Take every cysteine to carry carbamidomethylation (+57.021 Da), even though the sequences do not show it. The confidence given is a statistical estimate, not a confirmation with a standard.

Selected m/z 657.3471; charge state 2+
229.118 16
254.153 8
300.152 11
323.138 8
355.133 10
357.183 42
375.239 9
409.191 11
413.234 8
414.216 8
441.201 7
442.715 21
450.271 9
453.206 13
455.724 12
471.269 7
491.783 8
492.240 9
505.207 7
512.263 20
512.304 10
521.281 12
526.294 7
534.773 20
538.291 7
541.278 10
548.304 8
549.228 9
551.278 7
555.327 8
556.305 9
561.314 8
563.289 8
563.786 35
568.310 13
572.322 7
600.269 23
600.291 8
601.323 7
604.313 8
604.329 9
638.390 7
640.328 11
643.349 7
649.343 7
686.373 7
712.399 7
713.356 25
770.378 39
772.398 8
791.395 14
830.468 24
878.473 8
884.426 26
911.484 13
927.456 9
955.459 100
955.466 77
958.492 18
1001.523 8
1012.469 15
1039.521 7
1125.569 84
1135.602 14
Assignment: HDVTFIGNAIGLG [99%]
Modifications: none
Molecular formula: C59H92N16O18
Mass error: +1.6 ppm
Bonds covered: 8 of 12
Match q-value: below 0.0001
From protein: Lipid A 3-O-deacylase PagL (CCNA_03202, A0A0H3CBQ1)
Position in protein: 38-50
Protein's organism: Caulobacter vibrioides
Neutral mass: 1312.680 Da
Peak labels: b6++ at 357.183 | b8++ at 442.715 | b4 at 453.206 | b10++ at 534.773 | b11++ at 563.289 | b5 at 600.269 | y7 at 601.323 | b6 at 713.356 | b7 at 770.378 | b8 at 884.426 | b9 at 955.466 | b11 at 1125.569

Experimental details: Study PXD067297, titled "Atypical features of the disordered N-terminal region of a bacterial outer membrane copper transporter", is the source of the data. Origin (species): Caulobacter vibrioides NA1000. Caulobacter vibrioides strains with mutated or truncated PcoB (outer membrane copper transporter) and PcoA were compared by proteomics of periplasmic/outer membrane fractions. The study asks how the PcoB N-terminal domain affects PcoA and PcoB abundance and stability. Experimental condition: strain: NA1000; medium: PYE. The protease used was trypsin. Acquisition was done on timsTOF Pro.